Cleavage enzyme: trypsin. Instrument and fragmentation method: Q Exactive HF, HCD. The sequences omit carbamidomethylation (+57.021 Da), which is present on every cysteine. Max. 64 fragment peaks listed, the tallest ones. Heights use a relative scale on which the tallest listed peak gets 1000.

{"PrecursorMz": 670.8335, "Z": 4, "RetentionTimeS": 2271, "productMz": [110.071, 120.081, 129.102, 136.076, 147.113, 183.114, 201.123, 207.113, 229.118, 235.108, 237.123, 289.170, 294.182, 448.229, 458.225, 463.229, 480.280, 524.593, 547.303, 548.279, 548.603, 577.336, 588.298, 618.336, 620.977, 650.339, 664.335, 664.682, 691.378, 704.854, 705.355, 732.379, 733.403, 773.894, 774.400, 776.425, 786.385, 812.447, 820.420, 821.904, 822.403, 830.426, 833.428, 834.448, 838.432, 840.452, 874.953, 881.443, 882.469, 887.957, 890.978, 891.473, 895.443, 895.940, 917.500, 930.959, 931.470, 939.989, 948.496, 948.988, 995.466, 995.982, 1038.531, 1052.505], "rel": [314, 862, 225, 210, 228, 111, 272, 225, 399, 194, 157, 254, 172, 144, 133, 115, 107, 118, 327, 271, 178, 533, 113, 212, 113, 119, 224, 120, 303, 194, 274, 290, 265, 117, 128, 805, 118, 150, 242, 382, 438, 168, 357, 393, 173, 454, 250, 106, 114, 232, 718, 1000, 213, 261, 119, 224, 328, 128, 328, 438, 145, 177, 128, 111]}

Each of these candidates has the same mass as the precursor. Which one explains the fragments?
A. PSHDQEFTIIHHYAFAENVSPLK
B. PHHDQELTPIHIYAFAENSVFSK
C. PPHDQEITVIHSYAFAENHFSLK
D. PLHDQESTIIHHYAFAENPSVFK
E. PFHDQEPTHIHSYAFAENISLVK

Pick D, PLHDQESTIIHHYAFAENPSVFK.

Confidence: 0.99
Peak identities:
- y1+ +K, 147.113
- y2+ +F, 294.182
- y4+ +SV, 480.280
- y5+ +P, 577.336
- y5++, 289.170
- y6+ +N, 691.378
- y7+ +E, 820.420
- y8+ +A, 891.473
- y9+ +F, 1038.531
- y12++ +HYA, 705.355
- y14++ +IH, 830.426
- b4+, 463.229
- b12++, 704.854
- b13++ +Y, 786.385
- b13+++, 524.593
- b14++ +A, 821.904
- b14+++, 548.279
- b15++ +F, 895.443
- b16++ +A, 930.959
- b16+++, 620.977
- b17++ +E, 995.466
- b18++ +N, 1052.505
- y1-H2O+, 129.102
- int(YA-CO), 207.113
- int(YA), 235.108
- immonium H, 110.071
- immonium F, 120.081
- immonium Y, 136.076
- b14++ isotope, 822.403
- b15++ isotope, 895.940